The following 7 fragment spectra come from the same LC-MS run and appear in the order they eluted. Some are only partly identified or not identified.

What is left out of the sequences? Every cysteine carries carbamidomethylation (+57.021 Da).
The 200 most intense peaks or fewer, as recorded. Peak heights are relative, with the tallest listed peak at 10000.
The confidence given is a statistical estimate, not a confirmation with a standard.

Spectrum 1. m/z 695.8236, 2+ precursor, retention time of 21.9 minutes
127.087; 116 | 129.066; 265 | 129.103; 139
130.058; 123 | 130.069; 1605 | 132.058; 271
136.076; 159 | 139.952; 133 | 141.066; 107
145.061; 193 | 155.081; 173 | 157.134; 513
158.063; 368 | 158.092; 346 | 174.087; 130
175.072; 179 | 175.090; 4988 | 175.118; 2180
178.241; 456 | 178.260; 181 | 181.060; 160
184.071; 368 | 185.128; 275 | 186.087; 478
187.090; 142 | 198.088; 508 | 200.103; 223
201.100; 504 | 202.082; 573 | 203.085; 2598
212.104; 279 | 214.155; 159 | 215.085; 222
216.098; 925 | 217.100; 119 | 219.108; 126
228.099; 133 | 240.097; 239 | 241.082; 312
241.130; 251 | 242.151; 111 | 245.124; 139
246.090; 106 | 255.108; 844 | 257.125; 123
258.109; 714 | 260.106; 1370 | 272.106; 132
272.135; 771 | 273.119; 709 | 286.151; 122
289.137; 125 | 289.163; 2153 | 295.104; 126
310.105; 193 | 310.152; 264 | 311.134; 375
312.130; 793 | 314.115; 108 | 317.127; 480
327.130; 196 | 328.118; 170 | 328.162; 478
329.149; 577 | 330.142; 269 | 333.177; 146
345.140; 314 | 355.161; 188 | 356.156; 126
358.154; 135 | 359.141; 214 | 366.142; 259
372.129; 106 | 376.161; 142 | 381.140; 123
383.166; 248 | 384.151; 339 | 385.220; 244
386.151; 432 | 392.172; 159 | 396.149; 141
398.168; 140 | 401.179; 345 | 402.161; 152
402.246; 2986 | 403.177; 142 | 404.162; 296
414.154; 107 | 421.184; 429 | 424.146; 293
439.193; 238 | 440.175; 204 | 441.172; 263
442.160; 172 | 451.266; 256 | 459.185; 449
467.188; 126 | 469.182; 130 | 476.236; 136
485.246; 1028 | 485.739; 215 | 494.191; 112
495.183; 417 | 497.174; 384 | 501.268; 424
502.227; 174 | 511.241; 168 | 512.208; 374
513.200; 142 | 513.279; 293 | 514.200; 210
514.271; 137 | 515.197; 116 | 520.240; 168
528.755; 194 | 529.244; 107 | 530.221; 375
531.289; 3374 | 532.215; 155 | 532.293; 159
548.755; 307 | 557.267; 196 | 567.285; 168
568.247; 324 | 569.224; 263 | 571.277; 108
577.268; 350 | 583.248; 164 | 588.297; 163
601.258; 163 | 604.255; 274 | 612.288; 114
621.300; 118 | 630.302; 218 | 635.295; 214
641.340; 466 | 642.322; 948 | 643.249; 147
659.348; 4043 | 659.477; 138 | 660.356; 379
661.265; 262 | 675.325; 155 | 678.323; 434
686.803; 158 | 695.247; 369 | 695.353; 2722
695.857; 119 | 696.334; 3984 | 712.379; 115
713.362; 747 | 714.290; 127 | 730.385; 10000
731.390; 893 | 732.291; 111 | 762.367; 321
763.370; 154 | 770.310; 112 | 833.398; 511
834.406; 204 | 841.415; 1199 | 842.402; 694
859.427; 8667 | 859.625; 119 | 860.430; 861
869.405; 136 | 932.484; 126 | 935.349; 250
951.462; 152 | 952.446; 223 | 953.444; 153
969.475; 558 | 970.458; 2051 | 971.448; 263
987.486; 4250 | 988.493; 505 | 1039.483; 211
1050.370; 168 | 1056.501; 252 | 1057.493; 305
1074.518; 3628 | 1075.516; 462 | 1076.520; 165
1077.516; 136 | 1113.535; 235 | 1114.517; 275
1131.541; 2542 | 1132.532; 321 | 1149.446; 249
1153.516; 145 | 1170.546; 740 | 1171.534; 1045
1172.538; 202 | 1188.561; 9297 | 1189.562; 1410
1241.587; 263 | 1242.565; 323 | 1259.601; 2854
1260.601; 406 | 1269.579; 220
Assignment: MAGGSQEAQELNR
Assignment confidence: secure, 99%
PTMs: none; Cleavages seen: 12 of 12; Observed mass: 1389.633 Da; Peptide ends: one end was not made by the enzyme
Ion assignments:
730.39 y6
1188.56 y11
859.43 y7
175.09 a2
987.49 y8
659.35 y5
1074.52 y9
531.29 y4
402.25 y3
1259.60 y12
203.09 b2
1131.54 y10
175.12 y1
289.16 y2
970.46 y8-NH3
1189.56 y11 isotope
260.11 b3
841.42 y7-H2O
1171.53 y11-NH3
485.25 y8-H2O 2+
642.32 y5-NH3
216.10 internal SQ
731.39 y6 isotope
860.43 y7 isotope
255.11 internal GSQ-H2O
272.14 y2-NH3
713.36 y6-NH3
1170.55 y11-H2O
258.11 internal QE
273.12 internal GSQ
842.40 y7-NH3
329.15 internal QEA
202.08 internal GGS
969.48 y8-H2O
198.09 internal SQ-H2O
988.49 y8 isotope
317.13 b4
186.09 internal AGG
641.34 y5-H2O
1075.52 y9 isotope
386.15 b5-H2O
1260.60 y12 isotope
660.36 y5 isotope
311.13 internal QEA-H2O
184.07 internal GGS-H2O
158.09 y1-NH3
1242.57 y12-NH3
345.14 internal SQE
1057.49 y9-NH3
404.16 b5
513.28 y4-H2O
1114.52 y10-NH3
330.14 internal GGSQ
129.07 internal AG
1241.59 y12-H2O
661.27 b7
1056.50 y9-H2O
385.22 y3-NH3
240.10 internal QE-H2O
1113.54 y10-H2O
200.10 internal AQ
630.30 y12 2+
1172.54 y11-NH3 isotope
327.13 internal SQE-H2O
557.27 y10-H2O 2+
528.76 y9-H2O 2+
145.06 internal GS
1076.52 y9 2nd isotope
532.29 y4 isotope
532.22 b6
402.16 internal GSQE
643.25 b7-H2O
187.09 internal AGG isotope
1077.52 y9 3rd isotope
714.29 b8-H2O
217.10 internal SQ isotope
621.30 y12-H2O 2+
515.20 b6-NH3
712.38 y6-H2O

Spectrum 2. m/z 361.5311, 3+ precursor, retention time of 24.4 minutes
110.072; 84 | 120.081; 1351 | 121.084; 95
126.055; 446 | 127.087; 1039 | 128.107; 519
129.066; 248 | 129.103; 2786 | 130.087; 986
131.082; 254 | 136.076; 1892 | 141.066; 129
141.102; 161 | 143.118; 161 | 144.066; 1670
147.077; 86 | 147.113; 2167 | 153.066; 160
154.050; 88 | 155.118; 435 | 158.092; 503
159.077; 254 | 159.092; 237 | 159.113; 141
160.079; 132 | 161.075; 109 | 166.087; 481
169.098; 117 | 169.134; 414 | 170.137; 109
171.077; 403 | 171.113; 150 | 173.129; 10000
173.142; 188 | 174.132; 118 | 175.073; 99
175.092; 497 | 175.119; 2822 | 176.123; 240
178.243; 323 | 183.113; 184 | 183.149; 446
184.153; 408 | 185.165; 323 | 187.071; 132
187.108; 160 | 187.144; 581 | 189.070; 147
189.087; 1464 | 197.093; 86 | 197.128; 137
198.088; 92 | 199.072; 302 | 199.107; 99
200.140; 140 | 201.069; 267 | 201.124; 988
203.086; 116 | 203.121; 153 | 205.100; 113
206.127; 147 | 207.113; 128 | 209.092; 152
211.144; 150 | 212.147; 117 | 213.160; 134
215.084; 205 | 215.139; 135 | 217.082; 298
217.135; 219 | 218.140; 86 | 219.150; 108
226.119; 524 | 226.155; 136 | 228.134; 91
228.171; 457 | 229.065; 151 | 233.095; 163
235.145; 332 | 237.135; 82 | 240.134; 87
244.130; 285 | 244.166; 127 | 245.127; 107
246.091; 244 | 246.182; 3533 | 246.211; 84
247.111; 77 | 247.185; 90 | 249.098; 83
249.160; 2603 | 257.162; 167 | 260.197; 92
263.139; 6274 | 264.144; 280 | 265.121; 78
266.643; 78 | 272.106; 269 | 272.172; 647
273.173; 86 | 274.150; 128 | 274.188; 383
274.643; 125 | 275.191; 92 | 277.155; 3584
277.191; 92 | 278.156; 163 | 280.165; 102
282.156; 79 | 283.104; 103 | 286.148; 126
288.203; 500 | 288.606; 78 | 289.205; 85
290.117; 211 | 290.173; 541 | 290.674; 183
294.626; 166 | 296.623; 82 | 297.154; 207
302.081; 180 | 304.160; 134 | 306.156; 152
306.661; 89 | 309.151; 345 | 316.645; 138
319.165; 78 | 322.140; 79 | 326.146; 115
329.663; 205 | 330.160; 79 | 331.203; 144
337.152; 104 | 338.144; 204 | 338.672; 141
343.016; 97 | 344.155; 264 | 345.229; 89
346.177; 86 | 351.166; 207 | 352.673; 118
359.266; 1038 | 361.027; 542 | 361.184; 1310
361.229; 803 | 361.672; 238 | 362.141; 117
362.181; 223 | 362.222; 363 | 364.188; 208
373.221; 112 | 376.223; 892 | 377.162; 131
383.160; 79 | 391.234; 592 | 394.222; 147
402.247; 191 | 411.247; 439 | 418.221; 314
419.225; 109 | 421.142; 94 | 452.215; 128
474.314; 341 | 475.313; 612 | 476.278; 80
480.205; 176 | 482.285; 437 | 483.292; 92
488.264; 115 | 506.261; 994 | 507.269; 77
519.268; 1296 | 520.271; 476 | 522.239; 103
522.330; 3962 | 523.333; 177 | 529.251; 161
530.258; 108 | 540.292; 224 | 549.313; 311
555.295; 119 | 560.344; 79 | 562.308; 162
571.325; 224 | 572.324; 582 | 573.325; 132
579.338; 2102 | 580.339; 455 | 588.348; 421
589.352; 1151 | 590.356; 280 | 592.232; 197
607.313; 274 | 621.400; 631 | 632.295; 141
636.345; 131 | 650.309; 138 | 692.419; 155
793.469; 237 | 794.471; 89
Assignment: TGMTLPAHVR
Assignment confidence: probable, 90%
PTMs: none; Cleavages seen: 8 of 9; Observed mass: 1081.571 Da; Peptide ends: one end was not made by the enzyme
Ion assignments:
175.12 y1
579.34 y5
290.17 y5 2+
158.09 y1-NH3
580.34 y5 isotope
411.25 y3
482.29 y4
274.19 y2
272.11 b3-H2O
159.08 b2
131.08 a2
176.12 y1 isotope
793.47 y7
290.12 b3
290.67 y5 2+ isotope
257.16 y2-NH3
562.31 y5-NH3
692.42 y6
206.13 y3 2+
394.22 y3-NH3
141.07 b2-H2O
483.29 y4 isotope
275.19 y2 isotope
794.47 y7 isotope
110.07 imm. H

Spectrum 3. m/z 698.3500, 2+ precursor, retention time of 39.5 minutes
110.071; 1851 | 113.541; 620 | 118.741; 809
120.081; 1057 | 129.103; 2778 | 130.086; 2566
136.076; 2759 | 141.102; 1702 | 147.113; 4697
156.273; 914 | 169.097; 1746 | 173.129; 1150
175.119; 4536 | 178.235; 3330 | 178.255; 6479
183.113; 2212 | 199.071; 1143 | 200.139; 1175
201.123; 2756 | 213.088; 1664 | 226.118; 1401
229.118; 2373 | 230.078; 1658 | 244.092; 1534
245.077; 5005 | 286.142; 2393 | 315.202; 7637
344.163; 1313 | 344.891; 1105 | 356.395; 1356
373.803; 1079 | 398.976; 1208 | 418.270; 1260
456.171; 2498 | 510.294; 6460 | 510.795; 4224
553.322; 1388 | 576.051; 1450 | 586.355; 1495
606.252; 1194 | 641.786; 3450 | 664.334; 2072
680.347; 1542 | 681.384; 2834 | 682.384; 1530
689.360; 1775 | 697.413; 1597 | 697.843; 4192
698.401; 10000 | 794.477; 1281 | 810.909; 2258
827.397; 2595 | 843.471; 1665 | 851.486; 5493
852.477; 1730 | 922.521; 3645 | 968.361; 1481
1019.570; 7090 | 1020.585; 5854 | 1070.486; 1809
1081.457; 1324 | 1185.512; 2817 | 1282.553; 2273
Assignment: EDMPAGLQQHLR with an M+1 precursor
Assignment confidence: secure, 99%
PTMs: none; Cleavages seen: 7 of 11; Observed mass: 1394.685 Da (M+1 peak)
Ion assignments:
1019.57 y9
510.29 y9 2+
851.49 y7
245.08 b2
175.12 y1
510.80 y9 2+ isotope
697.84 parent 2+
922.52 y8
681.38 y5
110.07 imm. H
682.38 y5 isotope
226.12 internal PAG
553.32 y4

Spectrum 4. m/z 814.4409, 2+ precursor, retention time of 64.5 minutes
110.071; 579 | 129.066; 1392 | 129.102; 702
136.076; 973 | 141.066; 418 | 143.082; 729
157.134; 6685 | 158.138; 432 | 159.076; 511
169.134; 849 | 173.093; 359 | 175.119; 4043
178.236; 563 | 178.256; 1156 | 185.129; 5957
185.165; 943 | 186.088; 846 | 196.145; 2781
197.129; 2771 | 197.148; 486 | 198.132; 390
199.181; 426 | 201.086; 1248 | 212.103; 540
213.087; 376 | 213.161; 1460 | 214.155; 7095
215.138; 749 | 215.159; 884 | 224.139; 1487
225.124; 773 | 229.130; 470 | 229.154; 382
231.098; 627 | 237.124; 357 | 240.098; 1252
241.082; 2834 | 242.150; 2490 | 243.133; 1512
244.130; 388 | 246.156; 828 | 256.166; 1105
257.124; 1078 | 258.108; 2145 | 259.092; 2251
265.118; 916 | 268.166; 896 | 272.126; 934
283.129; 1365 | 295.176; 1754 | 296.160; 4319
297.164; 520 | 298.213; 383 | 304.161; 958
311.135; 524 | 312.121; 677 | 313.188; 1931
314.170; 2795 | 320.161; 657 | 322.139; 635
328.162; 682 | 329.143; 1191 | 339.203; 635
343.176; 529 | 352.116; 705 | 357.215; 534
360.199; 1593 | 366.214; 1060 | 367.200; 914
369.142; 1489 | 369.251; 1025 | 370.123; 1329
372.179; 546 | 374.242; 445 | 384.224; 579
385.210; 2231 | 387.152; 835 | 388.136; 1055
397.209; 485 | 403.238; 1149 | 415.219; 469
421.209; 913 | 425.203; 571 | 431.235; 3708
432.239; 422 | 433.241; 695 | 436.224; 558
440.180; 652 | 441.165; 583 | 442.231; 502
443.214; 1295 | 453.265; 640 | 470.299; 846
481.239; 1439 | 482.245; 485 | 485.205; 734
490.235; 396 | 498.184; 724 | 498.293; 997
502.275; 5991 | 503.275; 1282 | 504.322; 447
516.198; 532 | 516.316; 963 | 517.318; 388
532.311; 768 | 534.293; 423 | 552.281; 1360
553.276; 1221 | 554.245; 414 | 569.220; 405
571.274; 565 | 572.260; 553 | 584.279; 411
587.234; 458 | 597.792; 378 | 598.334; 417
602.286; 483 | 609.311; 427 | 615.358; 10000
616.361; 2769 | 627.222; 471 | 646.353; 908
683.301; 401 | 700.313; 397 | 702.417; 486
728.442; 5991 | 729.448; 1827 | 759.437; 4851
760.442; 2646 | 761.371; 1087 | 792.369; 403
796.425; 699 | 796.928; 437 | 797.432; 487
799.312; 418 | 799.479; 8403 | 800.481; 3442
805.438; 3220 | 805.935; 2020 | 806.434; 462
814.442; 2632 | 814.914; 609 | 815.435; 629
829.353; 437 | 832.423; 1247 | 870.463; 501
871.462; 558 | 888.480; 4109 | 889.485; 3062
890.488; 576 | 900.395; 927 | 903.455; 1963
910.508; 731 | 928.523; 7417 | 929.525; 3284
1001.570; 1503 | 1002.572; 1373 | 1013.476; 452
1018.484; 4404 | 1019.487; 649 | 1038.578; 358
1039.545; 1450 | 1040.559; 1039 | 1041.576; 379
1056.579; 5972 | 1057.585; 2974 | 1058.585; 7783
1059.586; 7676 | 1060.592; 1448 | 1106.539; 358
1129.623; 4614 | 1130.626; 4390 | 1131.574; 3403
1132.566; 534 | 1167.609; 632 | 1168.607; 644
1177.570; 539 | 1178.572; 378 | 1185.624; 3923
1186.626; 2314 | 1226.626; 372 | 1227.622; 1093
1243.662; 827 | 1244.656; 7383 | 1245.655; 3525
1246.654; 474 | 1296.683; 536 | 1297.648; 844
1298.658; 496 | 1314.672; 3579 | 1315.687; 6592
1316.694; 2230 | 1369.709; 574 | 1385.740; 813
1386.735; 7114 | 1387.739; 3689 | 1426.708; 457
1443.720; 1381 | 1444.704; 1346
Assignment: QIAAN[Deamidated]AGLEGSVIVER
Assignment confidence: secure, 99%
PTMs: deamidation on N5; Cleavages seen: 12 of 15; Observed mass: 1626.867 Da
Ion assignments:
1058.59 y10
1059.59 y10 isotope
1244.66 y12
1386.74 y14
214.16 a2
1315.69 y13
759.44 y7
1129.62 y11
1130.63 y11 isotope
296.16 b3-NH3
888.48 y8
175.12 y1
1387.74 y14 isotope
1245.66 y12 isotope
805.44 parent-H2O 2+
889.49 y8 isotope
760.44 y7 isotope
814.44 parent 2+
242.15 b2
1316.69 y13 isotope
258.11 internal AAN[Deamidated]
805.94 parent-H2O 2+ isotope
313.19 b3
295.18 b3-H2O
1001.57 y9
224.14 b2-H2O
1060.59 y10 2nd isotope
481.24 b5-H2O
1002.57 y9 isotope
552.28 b6-H2O
256.17 internal IAA
1227.62 y12-NH3
366.21 b4-H2O
516.32 y4
304.16 y2
367.20 b4-NH3
215.16 a2 isotope
225.12 b2-NH3
384.22 b4
890.49 y8 2nd isotope
1369.71 y14-NH3
871.46 y8-H2O isotope
357.22 internal GSVI
297.16 b3-NH3 isotope
870.46 y8-H2O
702.42 y6
482.25 b5-H2O isotope
1246.65 y12 2nd isotope
806.43 parent-H2O 2+ 2nd isotope
517.32 y4 isotope
244.13 internal GSV

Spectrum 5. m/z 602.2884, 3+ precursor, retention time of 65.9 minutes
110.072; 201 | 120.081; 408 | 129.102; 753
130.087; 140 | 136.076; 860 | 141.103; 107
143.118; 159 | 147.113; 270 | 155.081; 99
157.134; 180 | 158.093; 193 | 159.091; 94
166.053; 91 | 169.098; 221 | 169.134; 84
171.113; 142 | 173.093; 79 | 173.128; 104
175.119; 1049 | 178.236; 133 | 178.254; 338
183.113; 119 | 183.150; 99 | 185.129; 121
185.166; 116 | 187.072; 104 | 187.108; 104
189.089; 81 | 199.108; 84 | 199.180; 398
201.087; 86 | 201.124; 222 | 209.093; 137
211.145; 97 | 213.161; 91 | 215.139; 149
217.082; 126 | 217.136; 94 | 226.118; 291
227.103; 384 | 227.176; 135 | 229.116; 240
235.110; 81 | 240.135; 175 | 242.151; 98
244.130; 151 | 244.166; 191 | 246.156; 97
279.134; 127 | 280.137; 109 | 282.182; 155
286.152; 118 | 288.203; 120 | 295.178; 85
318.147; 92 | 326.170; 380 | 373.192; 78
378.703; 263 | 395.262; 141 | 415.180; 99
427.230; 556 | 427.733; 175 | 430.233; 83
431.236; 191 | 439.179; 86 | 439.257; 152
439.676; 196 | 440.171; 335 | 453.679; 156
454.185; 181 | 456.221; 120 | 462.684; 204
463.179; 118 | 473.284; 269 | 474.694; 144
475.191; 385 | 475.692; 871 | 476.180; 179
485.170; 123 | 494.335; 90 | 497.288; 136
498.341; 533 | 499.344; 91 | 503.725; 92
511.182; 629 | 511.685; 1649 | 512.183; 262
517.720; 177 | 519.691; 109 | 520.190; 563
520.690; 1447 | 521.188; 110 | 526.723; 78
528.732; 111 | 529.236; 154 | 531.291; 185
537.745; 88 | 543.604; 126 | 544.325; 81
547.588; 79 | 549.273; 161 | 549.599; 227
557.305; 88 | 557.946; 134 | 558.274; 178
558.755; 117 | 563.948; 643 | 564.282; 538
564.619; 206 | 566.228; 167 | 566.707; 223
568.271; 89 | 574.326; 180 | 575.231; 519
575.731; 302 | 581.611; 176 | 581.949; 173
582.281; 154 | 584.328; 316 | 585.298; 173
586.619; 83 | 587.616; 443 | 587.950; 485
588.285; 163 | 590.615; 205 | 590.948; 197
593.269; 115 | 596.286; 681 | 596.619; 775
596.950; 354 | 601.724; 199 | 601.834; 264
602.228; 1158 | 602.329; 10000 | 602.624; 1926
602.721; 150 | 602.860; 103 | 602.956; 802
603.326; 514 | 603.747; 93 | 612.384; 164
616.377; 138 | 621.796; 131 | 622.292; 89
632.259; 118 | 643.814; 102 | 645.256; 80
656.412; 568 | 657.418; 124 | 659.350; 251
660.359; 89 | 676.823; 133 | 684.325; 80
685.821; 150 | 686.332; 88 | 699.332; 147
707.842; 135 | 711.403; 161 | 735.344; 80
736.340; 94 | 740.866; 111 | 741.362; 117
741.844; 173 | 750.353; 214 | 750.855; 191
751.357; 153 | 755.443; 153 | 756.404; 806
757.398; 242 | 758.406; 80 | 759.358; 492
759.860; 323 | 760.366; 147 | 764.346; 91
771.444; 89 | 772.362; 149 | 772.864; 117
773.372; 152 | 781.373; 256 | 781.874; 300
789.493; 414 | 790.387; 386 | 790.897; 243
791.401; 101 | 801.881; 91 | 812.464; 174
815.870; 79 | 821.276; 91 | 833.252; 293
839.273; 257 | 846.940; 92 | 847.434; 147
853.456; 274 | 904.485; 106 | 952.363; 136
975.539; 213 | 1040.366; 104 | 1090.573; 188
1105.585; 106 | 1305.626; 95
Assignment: unknown
Observed mass: 1803.843 Da

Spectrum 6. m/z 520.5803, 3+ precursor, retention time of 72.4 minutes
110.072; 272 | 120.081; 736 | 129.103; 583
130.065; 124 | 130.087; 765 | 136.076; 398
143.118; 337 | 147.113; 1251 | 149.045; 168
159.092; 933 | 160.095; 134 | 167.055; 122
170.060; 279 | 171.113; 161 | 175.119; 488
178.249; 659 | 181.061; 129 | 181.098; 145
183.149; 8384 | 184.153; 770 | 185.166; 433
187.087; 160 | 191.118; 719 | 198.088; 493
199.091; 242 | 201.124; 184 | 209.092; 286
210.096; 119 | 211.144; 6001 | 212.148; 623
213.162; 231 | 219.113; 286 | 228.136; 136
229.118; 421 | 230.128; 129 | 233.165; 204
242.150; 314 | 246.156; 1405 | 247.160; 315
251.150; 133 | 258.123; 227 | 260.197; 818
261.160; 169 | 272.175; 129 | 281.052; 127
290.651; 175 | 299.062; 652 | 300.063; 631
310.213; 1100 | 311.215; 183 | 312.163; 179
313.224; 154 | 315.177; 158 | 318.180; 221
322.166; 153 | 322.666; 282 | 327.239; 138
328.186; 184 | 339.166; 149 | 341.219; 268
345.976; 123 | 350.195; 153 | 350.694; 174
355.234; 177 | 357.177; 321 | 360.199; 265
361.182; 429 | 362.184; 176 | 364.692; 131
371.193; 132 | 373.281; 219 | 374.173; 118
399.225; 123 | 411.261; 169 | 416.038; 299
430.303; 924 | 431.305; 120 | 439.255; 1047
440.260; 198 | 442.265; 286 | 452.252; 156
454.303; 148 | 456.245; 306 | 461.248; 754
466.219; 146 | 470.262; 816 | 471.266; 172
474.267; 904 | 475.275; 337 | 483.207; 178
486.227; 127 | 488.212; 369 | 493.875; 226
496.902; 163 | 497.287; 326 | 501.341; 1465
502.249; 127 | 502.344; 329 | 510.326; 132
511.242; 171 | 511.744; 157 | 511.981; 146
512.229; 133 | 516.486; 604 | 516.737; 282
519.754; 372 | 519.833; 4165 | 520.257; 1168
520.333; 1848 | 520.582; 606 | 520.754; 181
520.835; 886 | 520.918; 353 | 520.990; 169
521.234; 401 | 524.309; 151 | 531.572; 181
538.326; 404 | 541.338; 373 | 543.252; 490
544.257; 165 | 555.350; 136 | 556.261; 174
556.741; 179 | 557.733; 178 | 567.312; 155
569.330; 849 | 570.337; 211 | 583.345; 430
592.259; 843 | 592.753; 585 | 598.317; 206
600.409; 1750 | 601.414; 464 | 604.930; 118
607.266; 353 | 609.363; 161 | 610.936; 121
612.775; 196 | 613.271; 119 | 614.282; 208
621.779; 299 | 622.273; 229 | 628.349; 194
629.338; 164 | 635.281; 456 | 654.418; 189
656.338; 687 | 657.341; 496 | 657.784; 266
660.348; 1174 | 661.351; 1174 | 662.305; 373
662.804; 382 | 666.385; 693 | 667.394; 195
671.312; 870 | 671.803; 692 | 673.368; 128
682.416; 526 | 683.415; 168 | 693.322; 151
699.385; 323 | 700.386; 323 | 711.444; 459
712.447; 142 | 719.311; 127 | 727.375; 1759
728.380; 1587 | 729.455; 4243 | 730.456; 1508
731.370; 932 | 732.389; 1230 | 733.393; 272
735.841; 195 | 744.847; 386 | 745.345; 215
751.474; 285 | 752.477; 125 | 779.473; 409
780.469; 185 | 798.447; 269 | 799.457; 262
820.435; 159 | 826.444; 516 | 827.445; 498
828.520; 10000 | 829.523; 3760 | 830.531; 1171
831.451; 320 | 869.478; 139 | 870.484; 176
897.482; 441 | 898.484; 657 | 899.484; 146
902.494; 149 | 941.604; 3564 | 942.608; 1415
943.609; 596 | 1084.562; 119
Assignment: AFVLYLGEHDMVK + a calcium ion in place of two protons (+37.947 Da) (site open)
Assignment confidence: outside chance, 25%
Observed mass: 1558.719 Da
Ion assignments:
147.11 y1
671.31 y11 2+
592.26 b10 2+
130.09 y1-NH3
120.08 imm. F
191.12 a2
520.58 parent 3+
129.10 y1-H2O
136.08 imm. Y
744.85 y12 2+
662.80 y11-NH3 2+
662.31 y11-H2O 2+
520.92 parent 3+ isotope
621.78 y10 2+
219.11 b2
110.07 imm. H
657.78 b11 2+
360.20 y3-NH3
318.18 b3
745.35 y12 2+ isotope
612.78 y10-H2O 2+
735.84 y12-H2O 2+
496.90 y12 3+
613.27 y10-H2O 2+ isotope

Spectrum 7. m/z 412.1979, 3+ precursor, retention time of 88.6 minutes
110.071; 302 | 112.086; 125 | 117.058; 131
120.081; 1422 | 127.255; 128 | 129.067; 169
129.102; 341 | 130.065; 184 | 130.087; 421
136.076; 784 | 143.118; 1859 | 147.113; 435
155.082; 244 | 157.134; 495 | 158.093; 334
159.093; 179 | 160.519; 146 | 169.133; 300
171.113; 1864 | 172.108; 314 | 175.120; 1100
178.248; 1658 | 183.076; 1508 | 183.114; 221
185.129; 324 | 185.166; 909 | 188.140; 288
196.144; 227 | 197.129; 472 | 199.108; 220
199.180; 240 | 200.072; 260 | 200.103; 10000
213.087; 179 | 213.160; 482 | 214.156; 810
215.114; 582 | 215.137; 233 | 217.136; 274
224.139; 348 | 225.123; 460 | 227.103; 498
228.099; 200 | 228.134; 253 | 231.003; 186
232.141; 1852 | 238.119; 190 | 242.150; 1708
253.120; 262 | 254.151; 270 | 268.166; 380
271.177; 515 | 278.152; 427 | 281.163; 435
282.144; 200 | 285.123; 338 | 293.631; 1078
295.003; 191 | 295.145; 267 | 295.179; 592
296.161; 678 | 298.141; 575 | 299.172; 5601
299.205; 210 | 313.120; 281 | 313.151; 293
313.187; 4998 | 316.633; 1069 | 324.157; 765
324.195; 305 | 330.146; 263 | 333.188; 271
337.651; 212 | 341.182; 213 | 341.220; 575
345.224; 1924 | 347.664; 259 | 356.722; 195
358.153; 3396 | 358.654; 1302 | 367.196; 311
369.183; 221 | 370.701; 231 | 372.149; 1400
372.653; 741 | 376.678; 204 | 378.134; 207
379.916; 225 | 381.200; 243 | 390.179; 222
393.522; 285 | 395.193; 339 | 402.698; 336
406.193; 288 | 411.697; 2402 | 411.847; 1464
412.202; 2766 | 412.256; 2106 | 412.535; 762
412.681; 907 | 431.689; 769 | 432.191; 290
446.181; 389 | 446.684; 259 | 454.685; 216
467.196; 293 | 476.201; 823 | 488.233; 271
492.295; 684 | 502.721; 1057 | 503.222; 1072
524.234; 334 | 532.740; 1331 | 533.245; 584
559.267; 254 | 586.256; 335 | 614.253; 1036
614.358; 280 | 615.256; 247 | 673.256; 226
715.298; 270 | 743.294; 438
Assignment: GLIYEEFIGR with a calcium ion in place of two protons (+37.947 Da) (unlocalised)
Assignment confidence: probable, 90%
Observed mass: 1233.572 Da
Ion assignments:
412.20 parent 3+
345.22 y3
171.11 b2
143.12 a2
232.14 y2
120.08 imm. F
532.74 y8 2+
175.12 y1
476.20 y7 2+
136.08 imm. Y
412.54 parent 3+ isotope
492.30 y4
533.25 y8 2+ isotope
215.11 y2-NH3
743.29 b6
524.23 y8-NH3 2+
158.09 y1-NH3
467.20 y7-H2O 2+
406.19 parent-H2O 3+
715.30 a6
330.15 y5 2+
112.09 imm. R-NH3

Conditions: The sample comes from Moorella thermoacetica ATCC 39073. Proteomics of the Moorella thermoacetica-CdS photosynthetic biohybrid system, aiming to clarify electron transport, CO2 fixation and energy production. The proteins were cleaved with trypsin. Instrument: Orbitrap Fusion Lumos, HCD.